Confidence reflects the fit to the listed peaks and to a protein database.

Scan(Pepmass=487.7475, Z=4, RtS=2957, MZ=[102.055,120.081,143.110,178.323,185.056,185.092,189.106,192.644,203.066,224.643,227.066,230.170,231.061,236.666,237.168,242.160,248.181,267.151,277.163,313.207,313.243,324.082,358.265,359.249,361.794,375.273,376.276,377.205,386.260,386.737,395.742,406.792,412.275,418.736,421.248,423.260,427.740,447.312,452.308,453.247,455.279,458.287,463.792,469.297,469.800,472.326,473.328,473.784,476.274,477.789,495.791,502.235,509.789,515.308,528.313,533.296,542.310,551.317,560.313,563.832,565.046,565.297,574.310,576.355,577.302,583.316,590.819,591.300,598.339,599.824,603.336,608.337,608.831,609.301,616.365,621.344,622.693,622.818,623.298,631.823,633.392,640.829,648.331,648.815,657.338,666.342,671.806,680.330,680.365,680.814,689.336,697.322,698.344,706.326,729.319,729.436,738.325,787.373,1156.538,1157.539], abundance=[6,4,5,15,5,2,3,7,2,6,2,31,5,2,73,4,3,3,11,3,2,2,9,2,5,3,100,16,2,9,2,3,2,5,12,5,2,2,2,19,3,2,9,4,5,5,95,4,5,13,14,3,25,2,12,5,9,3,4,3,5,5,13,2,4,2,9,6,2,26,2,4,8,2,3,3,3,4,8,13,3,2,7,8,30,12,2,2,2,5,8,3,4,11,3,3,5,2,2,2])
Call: [+229.1629]-M[+15.9949]VGFRS[+79.9663]LEDDPK[+229.1629] (firm)
Mods: a TMT 6/10/11-plex tag on the N-terminus, oxidation on M1, phosphorylation on S6 and a TMT 6/10/11-plex tag on K12
Elemental formula: C76[13C]8H137N18[15N]2O28PS
Monoisotopic mass: 1946.9579 Da
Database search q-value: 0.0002
Order taken from the database: L7-E8
Annotation: 102.055 = immonium E, 120.081 = immonium F, 203.066 = DD-28 internal, 230.170 = intact tag, 231.061 = DD internal, 237.168 = y2^2, 358.265 = y1-18, 359.249 = y1-17, 376.276 = y1, 377.205 = b1, 412.275 = b2-64, 418.736 = b5^2, 453.247 = b6-98^2, 469.297 = b3-64, 473.328 = y2, 476.274 = b2, 502.235 = b6^2, 509.789 = b7-98^2, 533.296 = b3, 574.310 = b8-98^2, 616.365 = b4-64, 623.298 = b8^2, 631.823 = b9-98^2, 671.806 = b9-18^2, 680.365 = b4, 680.814 = b9^2, 689.336 = b10-98^2, 729.319 = b10-18^2, 738.325 = b10^2

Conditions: Species: Mus musculus. Conditions of this sample: strain: C57BL/6J; material: quadriceps muscle; extract: TiO2 phosphopeptide enrichment (acetyl-lysine flow-through); sex: male; mixed groups: young, aged, aged + Corylin, pooled reference. Cleavage enzyme: trypsin. Spectra were acquired on Orbitrap Fusion Lumos.